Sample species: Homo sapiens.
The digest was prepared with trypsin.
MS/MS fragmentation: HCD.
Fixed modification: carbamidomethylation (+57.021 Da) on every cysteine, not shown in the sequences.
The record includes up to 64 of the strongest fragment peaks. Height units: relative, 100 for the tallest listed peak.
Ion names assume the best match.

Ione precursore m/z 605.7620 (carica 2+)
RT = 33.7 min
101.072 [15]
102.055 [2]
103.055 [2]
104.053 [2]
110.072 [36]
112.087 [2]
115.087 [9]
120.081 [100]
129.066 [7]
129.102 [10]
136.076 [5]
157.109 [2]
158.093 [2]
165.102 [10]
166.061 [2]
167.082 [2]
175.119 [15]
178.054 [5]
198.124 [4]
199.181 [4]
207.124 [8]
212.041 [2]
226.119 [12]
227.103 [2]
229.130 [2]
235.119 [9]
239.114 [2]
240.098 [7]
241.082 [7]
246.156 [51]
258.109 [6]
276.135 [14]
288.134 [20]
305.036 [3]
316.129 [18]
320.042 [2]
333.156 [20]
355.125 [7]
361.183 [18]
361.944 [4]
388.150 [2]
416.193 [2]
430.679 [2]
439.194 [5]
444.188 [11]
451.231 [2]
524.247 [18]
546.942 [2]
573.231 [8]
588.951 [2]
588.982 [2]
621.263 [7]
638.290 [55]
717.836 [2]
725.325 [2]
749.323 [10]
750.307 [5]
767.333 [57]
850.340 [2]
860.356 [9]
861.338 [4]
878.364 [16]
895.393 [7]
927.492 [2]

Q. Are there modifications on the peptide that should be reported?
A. Yes, the peptide has cyclisation to pyroglutamate on the N-terminus.

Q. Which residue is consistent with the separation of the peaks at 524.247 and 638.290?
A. It works out to 114.043, which fits asparagine (N) (residue mass 114.043).

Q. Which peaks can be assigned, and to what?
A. y1 +R 175.119 | y2 +A 246.156 | y3 +D 361.183 | y4 +Y 524.247 | y5 +N 638.290 | y6 +E 767.333 | y7 +Q 895.393 | b3 +[Gln->pyro-Glu]-QGF 316.129 | b4 +Q 444.188 | b5 +E 573.231 | b7 +NY 850.340 | y1-H2O 157.109 | y1-NH3 158.093 | y2-NH3 229.130 | y5-NH3 621.263 | y6-H2O 749.323 | y6-NH3 750.307 | y7-NH3 878.364 | y7-H2O++ 439.194 | a3 288.134 | a4 416.193 | int QE-H2O 240.098 | int QE 258.109 | int FQ 276.135 | int GFQ 333.156 | imm Q 101.072 | imm E 102.055 | imm R-NH3 112.087 | imm F 120.081 | imm Y 136.076

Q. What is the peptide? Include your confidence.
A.
- [Gln->pyro-Glu]-QGFQENYDAR, 99%

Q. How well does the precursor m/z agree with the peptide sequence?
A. The theoretical value, m/z 605.7598, yields a relative error of +3.6 ppm.

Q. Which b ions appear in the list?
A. b3, b4, b5 and b7.

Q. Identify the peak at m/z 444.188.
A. The peak at m/z 444.188 is b4: the first 4 residues (QGFQ), charge 1+.